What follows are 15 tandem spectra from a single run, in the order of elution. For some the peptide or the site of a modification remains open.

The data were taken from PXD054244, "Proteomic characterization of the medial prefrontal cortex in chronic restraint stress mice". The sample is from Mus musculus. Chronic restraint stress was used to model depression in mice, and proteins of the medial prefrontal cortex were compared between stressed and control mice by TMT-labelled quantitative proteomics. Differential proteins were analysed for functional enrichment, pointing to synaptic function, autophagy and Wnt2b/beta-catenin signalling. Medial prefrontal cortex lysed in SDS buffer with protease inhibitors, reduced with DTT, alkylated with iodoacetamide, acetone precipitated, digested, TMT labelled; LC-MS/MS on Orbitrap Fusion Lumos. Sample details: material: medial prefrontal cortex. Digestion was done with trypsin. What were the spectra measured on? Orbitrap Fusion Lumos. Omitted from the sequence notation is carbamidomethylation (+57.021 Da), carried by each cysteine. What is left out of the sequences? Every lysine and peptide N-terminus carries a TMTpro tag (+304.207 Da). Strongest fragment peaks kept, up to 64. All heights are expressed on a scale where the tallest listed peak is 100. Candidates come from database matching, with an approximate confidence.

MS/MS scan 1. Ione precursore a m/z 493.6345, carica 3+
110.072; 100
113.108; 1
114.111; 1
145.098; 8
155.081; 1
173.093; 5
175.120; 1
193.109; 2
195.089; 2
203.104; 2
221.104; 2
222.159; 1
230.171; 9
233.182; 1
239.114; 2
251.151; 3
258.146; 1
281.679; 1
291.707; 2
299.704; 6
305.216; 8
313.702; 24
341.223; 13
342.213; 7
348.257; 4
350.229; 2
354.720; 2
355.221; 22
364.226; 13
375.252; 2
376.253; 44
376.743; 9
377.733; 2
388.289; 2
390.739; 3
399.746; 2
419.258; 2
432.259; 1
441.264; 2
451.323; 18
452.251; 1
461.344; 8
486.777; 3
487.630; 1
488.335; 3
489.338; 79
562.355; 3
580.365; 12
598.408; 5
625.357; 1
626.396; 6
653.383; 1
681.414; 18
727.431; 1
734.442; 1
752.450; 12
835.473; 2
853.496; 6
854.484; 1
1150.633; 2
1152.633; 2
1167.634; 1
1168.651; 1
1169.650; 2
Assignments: 451.323 is y1 | 580.365 is y2 | 681.414 is y3 | 752.450 is y4 | 853.496 is y5 | 376.253 is b1 | 489.338 is b2 | 626.396 is b3 | 313.702 is b3(2+) | 364.226 is b4(2+) | 399.746 is b5(2+) | 562.355 is y2-H2O | 281.679 is y2-H2O(2+) | 734.442 is y4-H2O | 486.777 is y6-H2O(2+) | 355.221 is b4-H2O(2+) | 390.739 is b5-H2O(2+) | 441.264 is b6-H2O(2+) | 348.257 is a1 | 461.344 is a2 | 598.408 is a3 | 487.630 is p-H2O(3+) | 145.098 is TA-CO internal | 155.081 is TA-H2O internal | 173.093 is TA internal | 221.104 is HT-H2O internal | 239.114 is HT internal | 251.151 is LH internal | 110.072 is immonium H | 305.216 is tag ion
Candidate peptides:
1) ALHTATEK (prob. 0.99)
PTMs: only the fixed ones
Calculated mass: 1477.8750 Da
Bonds covered: 7 of 7
Source protein: CAP-Gly domain-containing linker protein 1 (Clip1, Q922J3)
Protein positions: 543-550

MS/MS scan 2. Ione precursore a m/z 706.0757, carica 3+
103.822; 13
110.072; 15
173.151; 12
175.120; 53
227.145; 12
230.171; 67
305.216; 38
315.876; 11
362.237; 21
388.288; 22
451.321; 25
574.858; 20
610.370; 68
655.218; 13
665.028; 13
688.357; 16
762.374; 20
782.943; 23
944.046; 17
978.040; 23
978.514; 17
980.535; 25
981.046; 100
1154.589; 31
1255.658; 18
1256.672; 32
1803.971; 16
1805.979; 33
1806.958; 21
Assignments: 175.120 is y1 | 610.370 is y6 | 1154.589 is y12 | 362.237 is b1 | 574.858 is b6(2+) | 305.216 is tag ion
Candidate peptides:
1) GPAKGEASAEGPPLAR (prob. 0.90)
PTMs: only the fixed ones
Calculated mass: 2115.1933 Da
Bonds covered: 5 of 15
Source protein: Caskin-1 (Caskin1, Q6P9K8)
Protein positions: 1104-1119

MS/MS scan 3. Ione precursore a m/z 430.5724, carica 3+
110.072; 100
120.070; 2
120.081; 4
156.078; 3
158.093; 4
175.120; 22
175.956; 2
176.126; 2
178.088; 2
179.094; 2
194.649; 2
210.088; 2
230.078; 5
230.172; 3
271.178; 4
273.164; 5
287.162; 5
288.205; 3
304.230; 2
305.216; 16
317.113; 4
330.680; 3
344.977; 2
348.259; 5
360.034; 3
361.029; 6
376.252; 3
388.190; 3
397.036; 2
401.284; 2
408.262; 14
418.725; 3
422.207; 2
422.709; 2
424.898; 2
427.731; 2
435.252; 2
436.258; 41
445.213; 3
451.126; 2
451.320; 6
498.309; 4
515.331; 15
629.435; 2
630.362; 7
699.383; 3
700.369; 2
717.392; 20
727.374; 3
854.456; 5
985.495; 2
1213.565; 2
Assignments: 175.120 is y1 | 288.205 is y2 | 401.284 is y3 | 515.331 is y4 | 630.362 is y5 | 717.392 is y6 | 854.456 is y7 | 427.731 is y7(2+) | 436.258 is b1 | 287.162 is b2(2+) | 330.680 is b3(2+) | 388.190 is b4(2+) | 445.213 is b5(2+) | 158.093 is y1-NH3 | 271.178 is y2-NH3 | 498.309 is y4-NH3 | 699.383 is y6-H2O | 700.369 is y6-NH3 | 418.725 is y7-H2O(2+) | 985.495 is b6-NH3 | 408.262 is a1 | 424.898 is p-NH3(3+) | 230.078 is DN internal | 317.113 is SDN internal | 110.072 is immonium H | 305.216 is tag ion
Candidate peptides:
1) MHSDNLLR (prob. 0.99)
PTMs: only the fixed ones
Calculated mass: 1288.6882 Da
Bonds covered: 7 of 7
Source protein: Homeobox protein PKNOX2 (Pknox2, Q8BG99)
Protein positions: 170-177

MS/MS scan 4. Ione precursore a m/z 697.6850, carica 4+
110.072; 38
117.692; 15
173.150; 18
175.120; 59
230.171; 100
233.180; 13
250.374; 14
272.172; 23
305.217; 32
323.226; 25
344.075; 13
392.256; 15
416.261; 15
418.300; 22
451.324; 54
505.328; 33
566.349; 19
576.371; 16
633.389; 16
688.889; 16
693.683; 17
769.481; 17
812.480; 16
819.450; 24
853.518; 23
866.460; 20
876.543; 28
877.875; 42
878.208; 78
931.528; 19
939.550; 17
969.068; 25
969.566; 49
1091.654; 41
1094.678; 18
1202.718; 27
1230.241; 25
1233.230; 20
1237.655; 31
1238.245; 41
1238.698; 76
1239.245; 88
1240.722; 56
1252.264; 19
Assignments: 451.324 is y1 | 566.349 is y2 | 769.481 is y8(2+) | 969.566 is y11(2+) | 418.300 is b1 | 1094.678 is b4 | 305.217 is tag ion
Candidate peptides:
1) IKEDRPITIKDDK (prob. 0.90)
PTMs: only the fixed ones
Calculated mass: 2786.7012 Da
Bonds covered: 6 of 12
Source protein: Vacuolar protein sorting-associated protein 28 homolog (Vps28, Q9D1C8)
Protein positions: 110-122

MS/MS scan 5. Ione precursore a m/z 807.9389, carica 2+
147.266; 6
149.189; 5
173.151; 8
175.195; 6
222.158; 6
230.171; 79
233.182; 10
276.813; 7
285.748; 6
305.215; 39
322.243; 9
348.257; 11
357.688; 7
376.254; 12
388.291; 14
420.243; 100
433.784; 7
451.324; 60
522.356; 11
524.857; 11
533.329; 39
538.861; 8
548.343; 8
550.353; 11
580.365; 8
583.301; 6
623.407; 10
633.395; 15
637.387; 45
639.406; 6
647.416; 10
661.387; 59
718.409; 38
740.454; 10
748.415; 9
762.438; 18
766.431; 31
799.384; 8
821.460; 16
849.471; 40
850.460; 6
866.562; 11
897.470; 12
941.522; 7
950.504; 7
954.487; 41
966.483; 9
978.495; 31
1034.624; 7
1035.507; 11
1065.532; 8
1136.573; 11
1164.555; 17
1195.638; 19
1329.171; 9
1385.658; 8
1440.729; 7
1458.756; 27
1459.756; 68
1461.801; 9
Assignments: 451.324 is y1 | 580.365 is y2 | 637.387 is y3 | 766.431 is y4 | 897.470 is y5 | 954.487 is y6 | 1195.638 is y8 | 420.243 is b1 | 533.329 is b2 | 661.387 is b3 | 718.409 is b4 | 978.495 is b6 | 1035.507 is b7 | 1164.555 is b8 | 748.415 is y4-H2O | 1065.532 is y7-NH3 | 633.395 is a3 | 950.504 is a6 | 305.215 is tag ion
Candidate peptides:
1) DLQGMEGEK (prob. 0.99)
PTMs: only the fixed ones
Calculated mass: 1613.8580 Da
Bonds covered: 8 of 8
Source protein: Microtubule-associated protein 2 (Map2, P20357)
Protein positions: 210-218

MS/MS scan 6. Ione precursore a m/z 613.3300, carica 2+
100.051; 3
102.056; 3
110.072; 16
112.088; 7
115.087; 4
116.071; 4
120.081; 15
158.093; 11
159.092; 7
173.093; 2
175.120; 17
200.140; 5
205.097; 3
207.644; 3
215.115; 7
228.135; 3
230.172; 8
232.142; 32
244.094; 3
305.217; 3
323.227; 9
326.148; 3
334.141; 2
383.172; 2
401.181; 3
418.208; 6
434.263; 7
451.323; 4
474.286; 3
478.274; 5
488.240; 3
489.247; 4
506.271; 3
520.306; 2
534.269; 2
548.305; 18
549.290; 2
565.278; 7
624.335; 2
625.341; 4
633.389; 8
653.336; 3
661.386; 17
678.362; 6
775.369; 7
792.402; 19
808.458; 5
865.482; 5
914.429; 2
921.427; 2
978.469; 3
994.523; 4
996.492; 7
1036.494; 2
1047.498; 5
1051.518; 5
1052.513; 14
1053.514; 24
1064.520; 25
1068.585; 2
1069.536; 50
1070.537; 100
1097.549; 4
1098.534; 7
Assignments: 175.120 is y1 | 232.142 is y2 | 418.208 is y4 | 565.278 is y5 | 678.362 is y6 | 792.402 is y7 | 434.263 is b1 | 548.305 is b2 | 661.386 is b3 | 808.458 is b4 | 865.482 is b5 | 994.523 is b6 | 158.093 is y1-NH3 | 215.115 is y2-NH3 | 401.181 is y4-NH3 | 775.369 is y7-NH3 | 520.306 is a2 | 633.389 is a3 | 244.094 is GEG internal | 334.141 is FGE internal | 102.056 is immonium E | 112.088 is immonium R-NH3 | 120.081 is immonium F | 305.217 is tag ion
Candidate peptides:
1) ENIFGEGR (prob. 0.99)
PTMs: only the fixed ones
Calculated mass: 1224.6423 Da
Bonds covered: 7 of 7
Source protein: Protein kinase C delta type (Prkcd, P28867)
Protein positions: 495-502

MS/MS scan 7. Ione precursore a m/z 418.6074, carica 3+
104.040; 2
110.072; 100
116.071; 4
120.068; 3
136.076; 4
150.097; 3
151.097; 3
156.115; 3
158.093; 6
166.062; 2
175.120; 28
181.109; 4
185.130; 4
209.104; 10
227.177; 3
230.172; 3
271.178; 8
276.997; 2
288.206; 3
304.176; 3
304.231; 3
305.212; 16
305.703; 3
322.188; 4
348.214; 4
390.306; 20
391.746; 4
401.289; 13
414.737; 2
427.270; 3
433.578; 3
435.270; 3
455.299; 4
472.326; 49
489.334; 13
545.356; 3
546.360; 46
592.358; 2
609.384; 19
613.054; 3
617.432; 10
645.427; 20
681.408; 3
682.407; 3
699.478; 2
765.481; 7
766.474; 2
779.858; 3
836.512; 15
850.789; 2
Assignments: 175.120 is y1 | 288.206 is y2 | 401.289 is y3 | 472.326 is y4 | 609.384 is y5 | 765.481 is y7 | 836.512 is y8 | 489.334 is b2 | 546.360 is b3 | 645.427 is b4 | 391.746 is b5(2+) | 427.270 is b6(2+) | 158.093 is y1-NH3 | 271.178 is y2-NH3 | 455.299 is y4-NH3 | 592.358 is y5-NH3 | 390.306 is a1 | 617.432 is a4 | 181.109 is HA-CO internal | 185.130 is AL internal | 209.104 is HA internal | 227.177 is LL internal | 322.188 is HAL internal | 435.270 is HALL internal | 110.072 is immonium H
Candidate peptides:
1) LAGVHALLR (prob. 0.99)
PTMs: only the fixed ones
Calculated mass: 1252.7940 Da
Bonds covered: 8 of 8
Source protein: Vacuolar protein sorting-associated protein 51 homolog (Vps51, Q3UVL4)
Protein positions: 167-175

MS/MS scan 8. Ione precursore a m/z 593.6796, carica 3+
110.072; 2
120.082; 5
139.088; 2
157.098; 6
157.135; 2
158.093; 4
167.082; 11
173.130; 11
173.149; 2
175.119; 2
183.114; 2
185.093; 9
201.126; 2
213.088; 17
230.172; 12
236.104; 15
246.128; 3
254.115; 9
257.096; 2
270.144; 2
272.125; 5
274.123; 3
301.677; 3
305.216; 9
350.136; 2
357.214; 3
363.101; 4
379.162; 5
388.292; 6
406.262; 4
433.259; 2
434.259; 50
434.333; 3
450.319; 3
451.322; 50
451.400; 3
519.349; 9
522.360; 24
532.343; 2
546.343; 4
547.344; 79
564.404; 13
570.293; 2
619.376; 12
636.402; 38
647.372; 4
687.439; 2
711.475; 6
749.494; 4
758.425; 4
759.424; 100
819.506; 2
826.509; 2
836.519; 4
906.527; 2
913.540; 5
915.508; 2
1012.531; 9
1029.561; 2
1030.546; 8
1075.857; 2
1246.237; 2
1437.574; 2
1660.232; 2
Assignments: 451.322 is y1 | 522.360 is y2 | 636.402 is y3 | 749.494 is y4 | 836.519 is y5 | 434.259 is b1 | 547.344 is b2 | 759.424 is b4 | 1030.546 is b7 | 619.376 is y3-NH3 | 906.527 is y6-NH3 | 1012.531 is b7-H2O | 406.262 is a1 | 519.349 is a2 | 157.098 is PS-CO internal | 167.082 is PS-H2O internal | 173.130 is SI-CO internal | 183.114 is SI-H2O internal | 185.093 is PS internal | 201.126 is SI internal | 213.088 is PD internal | 254.115 is PSS-H2O internal | 272.125 is PSS internal | 570.293 is PSSINA internal | 305.216 is tag ion
Candidate peptides:
1) EIPDPSSINAK (prob. 0.99)
PTMs: only the fixed ones
Calculated mass: 1778.0071 Da
Bonds covered: 8 of 10
Source protein: Plasma membrane calcium-transporting ATPase 2 (Atp2b2, Q9R0K7)
Protein positions: 478-488

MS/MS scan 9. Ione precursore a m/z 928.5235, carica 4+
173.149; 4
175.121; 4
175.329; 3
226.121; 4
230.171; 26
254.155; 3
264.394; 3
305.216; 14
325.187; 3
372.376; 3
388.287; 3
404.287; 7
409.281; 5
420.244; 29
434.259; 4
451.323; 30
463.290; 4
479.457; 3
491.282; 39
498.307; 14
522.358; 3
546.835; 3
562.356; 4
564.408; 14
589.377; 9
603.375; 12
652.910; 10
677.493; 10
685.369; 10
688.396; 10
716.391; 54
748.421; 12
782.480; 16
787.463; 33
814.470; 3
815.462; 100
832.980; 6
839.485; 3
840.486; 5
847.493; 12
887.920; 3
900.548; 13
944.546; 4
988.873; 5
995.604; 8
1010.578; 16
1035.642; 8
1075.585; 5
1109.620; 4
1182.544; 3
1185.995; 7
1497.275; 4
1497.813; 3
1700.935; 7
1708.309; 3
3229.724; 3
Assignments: 451.323 is y1 | 564.408 is y2 | 677.493 is y3 | 1035.642 is y7 | 434.259 is b1 | 995.604 is b3 | 498.307 is b3(2+) | 546.835 is b4(2+) | 603.375 is b5(2+) | 652.910 is b6(2+) | 832.980 is b10(2+) | 305.216 is tag ion
Candidate peptides:
1) EKEPIVGSTDYGKDEDSAEALLK (prob. 0.90)
PTMs: only the fixed ones
Calculated mass: 3710.0408 Da
Bonds covered: 10 of 22
Source protein: Spectrin alpha chain, non-erythrocytic 1 (Sptan1, P16546)
Protein positions: 908-930
Probable second peptide in the scan: VTGADVPMPYAK, charge 2, m/z 929.03; its peaks: 522.358 is y2 | 562.356 is b3 | 748.421 is b5 | 782.480 is y4 | 847.493 is b6 | 944.546 is b7 | 1010.578 is y6 | 1075.585 is b8

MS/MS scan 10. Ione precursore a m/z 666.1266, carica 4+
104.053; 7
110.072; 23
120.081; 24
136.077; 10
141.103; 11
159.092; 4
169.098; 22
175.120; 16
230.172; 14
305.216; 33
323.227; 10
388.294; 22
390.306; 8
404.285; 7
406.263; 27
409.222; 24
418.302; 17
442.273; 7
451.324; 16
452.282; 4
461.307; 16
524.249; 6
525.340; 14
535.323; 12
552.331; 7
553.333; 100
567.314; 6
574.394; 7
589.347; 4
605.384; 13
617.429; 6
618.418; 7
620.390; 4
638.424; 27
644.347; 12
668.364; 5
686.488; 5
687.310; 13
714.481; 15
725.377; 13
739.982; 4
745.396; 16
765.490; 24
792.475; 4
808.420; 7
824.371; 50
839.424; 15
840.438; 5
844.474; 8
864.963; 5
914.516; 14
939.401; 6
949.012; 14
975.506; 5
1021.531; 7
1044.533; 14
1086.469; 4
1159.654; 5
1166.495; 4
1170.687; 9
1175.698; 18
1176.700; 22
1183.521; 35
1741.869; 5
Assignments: 175.120 is y1 | 409.222 is y3 | 524.249 is y4 | 687.310 is y5 | 824.371 is y6 | 939.401 is y7 | 1086.469 is y8 | 1183.521 is y9 | 808.420 is y10(2+) | 864.963 is y11(2+) | 949.012 is y13(2+) | 406.263 is b1 | 553.333 is b2 | 765.490 is b4 | 739.982 is b8(2+) | 1166.495 is y9-NH3 | 535.323 is b2-H2O | 525.340 is a2 | 638.424 is a3 | 141.103 is PA-CO internal | 169.098 is PA internal | 110.072 is immonium H | 120.081 is immonium F | 136.077 is immonium Y | 305.216 is tag ion
Candidate peptides:
1) TFIVPAIKPFDHYDFSR (prob. 0.99)
PTMs: only the fixed ones
Calculated mass: 2660.4612 Da
Bonds covered: 13 of 16
Source protein: Calmodulin-regulated spectrin-associated protein 2 (Camsap2, Q8C1B1)
Protein positions: 13-29

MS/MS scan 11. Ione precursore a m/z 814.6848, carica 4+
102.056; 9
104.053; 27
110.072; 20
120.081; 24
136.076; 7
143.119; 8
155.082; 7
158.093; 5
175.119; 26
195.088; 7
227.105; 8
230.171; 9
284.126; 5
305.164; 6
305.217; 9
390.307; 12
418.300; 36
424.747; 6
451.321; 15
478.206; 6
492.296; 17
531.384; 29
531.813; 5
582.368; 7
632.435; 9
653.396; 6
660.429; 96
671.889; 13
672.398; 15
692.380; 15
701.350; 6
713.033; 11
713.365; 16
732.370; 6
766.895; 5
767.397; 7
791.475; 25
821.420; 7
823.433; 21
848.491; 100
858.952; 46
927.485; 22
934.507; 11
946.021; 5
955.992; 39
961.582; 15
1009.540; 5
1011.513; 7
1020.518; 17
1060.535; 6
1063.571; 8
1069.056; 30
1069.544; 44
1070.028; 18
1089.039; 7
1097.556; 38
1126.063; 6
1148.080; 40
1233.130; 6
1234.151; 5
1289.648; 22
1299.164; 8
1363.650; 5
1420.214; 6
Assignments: 175.119 is y1 | 492.296 is y4 | 692.380 is y6 | 821.420 is y7 | 934.507 is y8 | 1289.648 is y11 | 766.895 is y13(2+) | 823.433 is y14(2+) | 858.952 is y15(2+) | 927.485 is y16(2+) | 955.992 is y17(2+) | 1020.518 is y18(2+) | 1069.056 is y19(2+) | 713.033 is y19(3+) | 1097.556 is y20(2+) | 1148.080 is y21(2+) | 1233.130 is y23(2+) | 418.300 is b1 | 531.384 is b2 | 660.429 is b3 | 791.475 is b4 | 848.491 is b5 | 961.582 is b6 | 158.093 is y1-NH3 | 305.164 is y2-NH3 | 1011.513 is y18-H2O(2+) | 1060.535 is y19-NH3(2+) | 1089.039 is y20-NH3(2+) | 390.307 is a1 | 632.435 is a3 | 155.082 is GP internal | 195.088 is GH internal | 227.105 is PE internal | 284.126 is GPE internal | 102.056 is immonium E | 104.053 is immonium M | 110.072 is immonium H | 120.081 is immonium F | 305.217 is tag ion | 713.365 is y19(3+) M+1 | 767.397 is y13(2+) M+1
Candidate peptides:
1) ILEMGITGPEGHALSRPEELEAEAVFR (prob. 0.99)
PTMs: only the fixed ones
Calculated mass: 3254.6930 Da
Bonds covered: 20 of 26
Source protein: Dihydropyrimidinase-related protein 1 (Crmp1, P97427)
Protein positions: 212-238

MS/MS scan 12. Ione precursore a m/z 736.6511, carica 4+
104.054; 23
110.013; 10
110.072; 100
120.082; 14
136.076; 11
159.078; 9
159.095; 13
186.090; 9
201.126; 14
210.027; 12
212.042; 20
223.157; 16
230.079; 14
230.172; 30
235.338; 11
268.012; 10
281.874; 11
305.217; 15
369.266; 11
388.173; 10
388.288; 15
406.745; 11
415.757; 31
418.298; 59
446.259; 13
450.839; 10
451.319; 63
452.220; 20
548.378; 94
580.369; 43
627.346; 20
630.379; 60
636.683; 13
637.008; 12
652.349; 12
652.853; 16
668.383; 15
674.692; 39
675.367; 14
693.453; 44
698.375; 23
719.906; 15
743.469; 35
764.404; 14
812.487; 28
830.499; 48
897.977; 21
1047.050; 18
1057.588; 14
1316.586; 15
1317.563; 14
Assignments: 451.319 is y1 | 548.378 is y2 | 764.404 is y12(2+) | 418.298 is b1 | 630.379 is b3 | 743.469 is b4 | 830.499 is b5 | 812.487 is b5-H2O | 159.078 is SA internal | 186.090 is GQ internal | 201.126 is LS internal | 230.079 is DN internal | 104.054 is immonium M | 110.072 is immonium H | 305.217 is tag ion
Candidate peptides:
1) LPDLSLDNMIGQSAIAGEEHPK (prob. 0.90)
PTMs: only the fixed ones
Calculated mass: 2942.5669 Da
Bonds covered: 7 of 21
Source protein: WD repeat-containing protein 11 (Wdr11, Q8K1X1)
Protein positions: 421-442

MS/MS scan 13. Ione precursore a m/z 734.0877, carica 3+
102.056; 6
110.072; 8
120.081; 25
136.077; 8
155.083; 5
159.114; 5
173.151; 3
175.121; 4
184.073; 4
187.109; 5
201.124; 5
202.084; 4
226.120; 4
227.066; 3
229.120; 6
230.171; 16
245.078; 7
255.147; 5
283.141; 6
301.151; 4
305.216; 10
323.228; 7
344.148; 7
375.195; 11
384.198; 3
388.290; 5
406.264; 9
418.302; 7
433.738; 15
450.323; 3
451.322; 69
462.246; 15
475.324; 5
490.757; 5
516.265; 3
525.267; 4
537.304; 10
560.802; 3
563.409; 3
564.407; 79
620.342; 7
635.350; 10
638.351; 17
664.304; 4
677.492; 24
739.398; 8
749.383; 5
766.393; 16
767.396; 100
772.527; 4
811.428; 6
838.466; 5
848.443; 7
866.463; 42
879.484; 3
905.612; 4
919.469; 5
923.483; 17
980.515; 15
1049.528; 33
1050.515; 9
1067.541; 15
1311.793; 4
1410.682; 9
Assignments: 451.322 is y1 | 564.407 is y2 | 677.492 is y3 | 905.612 is y5 | 406.264 is b1 | 537.304 is b2 | 638.351 is b3 | 767.396 is b4 | 866.463 is b5 | 923.483 is b6 | 980.515 is b7 | 1067.541 is b8 | 1410.682 is b11 | 620.342 is b3-H2O | 749.383 is b4-H2O | 1049.528 is b8-H2O | 739.398 is a4 | 838.466 is a5 | 159.114 is SV-CO internal | 184.073 is GGS-H2O internal | 187.109 is SV internal | 201.124 is EV-CO internal | 202.084 is GGS internal | 227.066 is ED-H2O internal | 229.120 is EV internal | 245.078 is ED internal | 301.151 is VGGS internal | 344.148 is VED internal | 102.056 is immonium E | 305.216 is tag ion
Candidate peptides:
1) TMTEVGGSVEDLILK (prob. 0.99)
PTMs: only the fixed ones
Calculated mass: 2199.2318 Da
Bonds covered: 13 of 14
Source protein: Cathepsin D (Ctsd, P18242)
Protein positions: 35-49

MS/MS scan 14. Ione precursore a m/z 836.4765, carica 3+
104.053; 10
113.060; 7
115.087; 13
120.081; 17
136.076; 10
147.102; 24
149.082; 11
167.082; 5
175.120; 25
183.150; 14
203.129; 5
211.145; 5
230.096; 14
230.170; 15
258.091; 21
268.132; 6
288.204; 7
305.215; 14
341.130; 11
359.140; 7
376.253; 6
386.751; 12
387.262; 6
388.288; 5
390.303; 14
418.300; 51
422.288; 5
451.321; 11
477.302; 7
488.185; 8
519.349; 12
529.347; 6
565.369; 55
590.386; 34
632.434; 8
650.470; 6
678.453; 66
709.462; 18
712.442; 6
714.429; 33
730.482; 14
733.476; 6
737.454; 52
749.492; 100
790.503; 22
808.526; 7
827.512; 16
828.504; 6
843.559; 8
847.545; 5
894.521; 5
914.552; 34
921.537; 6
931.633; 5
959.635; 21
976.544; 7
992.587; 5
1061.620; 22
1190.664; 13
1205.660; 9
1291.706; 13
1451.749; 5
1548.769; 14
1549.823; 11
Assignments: 175.120 is y1 | 288.204 is y2 | 529.347 is y4 | 714.429 is y6 | 827.512 is y7 | 914.552 is y8 | 1061.620 is y9 | 1190.664 is y10 | 1291.706 is y11 | 1451.749 is y12 | 418.300 is b1 | 565.369 is b2 | 678.453 is b3 | 749.492 is b4 | 959.635 is b6 | 390.303 is a1 | 931.633 is a6 | 183.150 is PL-CO internal | 211.145 is PL internal | 230.096 is PC-CO internal | 258.091 is PC internal | 341.130 is PCT-H2O internal | 359.140 is PCT internal | 488.185 is PCTE internal | 120.081 is immonium F | 305.215 is tag ion
Candidate peptides:
1) LFLAPLPCTEFSLGQQLLR (prob. 0.99)
PTMs: only the fixed ones
Calculated mass: 2506.3942 Da
Bonds covered: 15 of 18
Source protein: Arf-GAP with GTPase, ANK repeat and PH domain-containing protein 1 (Agap1, Q8BXK8)
Protein positions: 720-738

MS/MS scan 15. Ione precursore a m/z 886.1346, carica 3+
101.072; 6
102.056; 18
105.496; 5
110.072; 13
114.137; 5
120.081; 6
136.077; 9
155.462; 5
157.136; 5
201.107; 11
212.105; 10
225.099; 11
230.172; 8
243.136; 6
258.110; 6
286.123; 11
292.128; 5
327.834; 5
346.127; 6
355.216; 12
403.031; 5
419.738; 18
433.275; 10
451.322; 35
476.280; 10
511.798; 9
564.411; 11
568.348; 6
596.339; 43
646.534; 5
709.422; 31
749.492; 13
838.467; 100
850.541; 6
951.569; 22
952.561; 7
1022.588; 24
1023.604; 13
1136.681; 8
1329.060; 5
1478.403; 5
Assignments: 433.275 is b2 | 596.339 is b3 | 709.422 is b4 | 838.467 is b5 | 1022.588 is b7 | 568.348 is a3 | 225.099 is SH internal | 243.136 is IE internal | 258.110 is QE internal | 292.128 is YQ internal | 101.072 is immonium Q | 102.056 is immonium E | 110.072 is immonium H | 136.077 is immonium Y
Candidate peptides:
1) GAYIELALQTYQEIVTSHSAAS (prob. 0.60)